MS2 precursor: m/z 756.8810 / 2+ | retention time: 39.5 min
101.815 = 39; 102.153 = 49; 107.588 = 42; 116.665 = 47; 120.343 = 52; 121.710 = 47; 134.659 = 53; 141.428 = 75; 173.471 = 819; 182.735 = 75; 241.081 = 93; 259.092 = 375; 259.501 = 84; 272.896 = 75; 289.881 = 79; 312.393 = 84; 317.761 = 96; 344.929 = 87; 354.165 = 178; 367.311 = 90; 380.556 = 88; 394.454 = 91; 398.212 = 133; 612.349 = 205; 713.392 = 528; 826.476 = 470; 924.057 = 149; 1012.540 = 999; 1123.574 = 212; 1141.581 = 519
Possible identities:
  EELEGEITTLNHK (near certain)
Modifications: none
Formula: C64H105N17O25
Theoretical neutral mass: 1511.7468 Da
Share of listed intensity explained: 63%
Protein's organism: Homo sapiens
Observed mass: 1511.747 Da
Identified fragments:
* 1012.54 = y9
* 713.39 = y6
* 1141.58 = y10
* 826.48 = y7
* 259.09 = b2
* 1123.57 = y10-H2O
* 612.35 = y5
* 354.17 = b3-H2O
* 398.21 = y3
* 241.08 = b2-H2O

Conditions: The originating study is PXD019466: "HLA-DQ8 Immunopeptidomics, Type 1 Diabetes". Sample organism: Homo sapiens. Experimental condition: material: B lymphoblastoid cells (EBV-transformed), HLA-DQ8 immunopurified peptides; extract: anti-HLA-DQ immunoaffinity, acid elution. No protease step here; the peptides were measured undigested. The instrument used was Orbitrap Fusion.